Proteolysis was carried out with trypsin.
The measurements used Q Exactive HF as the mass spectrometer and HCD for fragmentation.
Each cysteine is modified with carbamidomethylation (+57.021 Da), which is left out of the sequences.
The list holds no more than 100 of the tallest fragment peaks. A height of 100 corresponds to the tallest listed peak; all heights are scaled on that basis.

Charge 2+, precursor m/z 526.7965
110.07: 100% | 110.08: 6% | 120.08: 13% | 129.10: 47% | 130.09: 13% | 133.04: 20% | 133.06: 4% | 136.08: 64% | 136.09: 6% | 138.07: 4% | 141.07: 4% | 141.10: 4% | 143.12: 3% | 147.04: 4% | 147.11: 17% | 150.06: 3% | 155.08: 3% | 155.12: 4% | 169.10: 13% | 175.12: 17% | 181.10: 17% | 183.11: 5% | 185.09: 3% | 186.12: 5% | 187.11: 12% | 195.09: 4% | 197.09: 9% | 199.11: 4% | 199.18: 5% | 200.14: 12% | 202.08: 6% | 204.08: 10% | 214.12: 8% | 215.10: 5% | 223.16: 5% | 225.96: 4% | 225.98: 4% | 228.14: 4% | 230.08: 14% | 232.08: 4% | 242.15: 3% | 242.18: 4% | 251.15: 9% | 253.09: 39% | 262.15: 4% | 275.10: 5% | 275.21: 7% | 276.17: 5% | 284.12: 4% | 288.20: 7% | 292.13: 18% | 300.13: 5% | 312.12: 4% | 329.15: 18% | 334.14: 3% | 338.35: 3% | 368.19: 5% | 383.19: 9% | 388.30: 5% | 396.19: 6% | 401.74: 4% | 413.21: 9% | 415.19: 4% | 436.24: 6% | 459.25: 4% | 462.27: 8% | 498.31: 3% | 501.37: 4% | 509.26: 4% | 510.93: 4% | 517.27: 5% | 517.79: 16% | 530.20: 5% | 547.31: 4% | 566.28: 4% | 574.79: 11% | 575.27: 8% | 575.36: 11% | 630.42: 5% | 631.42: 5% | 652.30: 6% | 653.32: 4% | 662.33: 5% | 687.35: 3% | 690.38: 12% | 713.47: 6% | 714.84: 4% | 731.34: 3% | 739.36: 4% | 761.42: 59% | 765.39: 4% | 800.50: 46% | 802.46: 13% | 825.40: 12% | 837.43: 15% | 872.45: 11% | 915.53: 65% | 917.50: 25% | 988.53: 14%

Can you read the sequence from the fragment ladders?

A neutral mass of 1051.578 Da follows from the precursor at m/z 526.7965 with charge 2+.

y series, read from the C-terminus, starting from water plus a proton (19.018):
y1 175.12: +156.10 = R
y2 288.20: +113.08 = L/I
y 713.47: +425.27 = a gap, not read here
y 800.50: +87.03 = S
y 915.53: +115.03 = D
From the final y ion to the full peptide (MH+): 137.06 = H

Series: b; read from: N-terminus; start: a proton (1.007):
b2 253.09: +252.08 = a mass that would fit D + H
b 652.30: +399.21 = a gap, not read here
b 765.39: +113.09 = L/I
Whole peptide (MH+, less water) minus the last b ion: 269.19 = a mass that would fit L/I + R

The complement of y 713.47 lies 312.18 from b 652.30: a gap, not read here

These singly charged ions give only part of the sequence: HDS<gap 312.18>LLR. L stands for leucine or isoleucine, which have the same mass.

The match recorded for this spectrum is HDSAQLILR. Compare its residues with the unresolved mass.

Gap 312.18 -> AQL (312.180)
Calculated mass 1051.577 Da; observed 1051.578 Da.

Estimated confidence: very high, 98%
Peaks accounted for: y1 = 175.12, y2 = 288.20, y6 = 713.47, y7 = 800.50, y8 = 915.53, b2 = 253.09, b6 = 652.30, b7 = 765.39, b7++ = 383.19, p-H2O++ = 517.79, imm. H = 110.07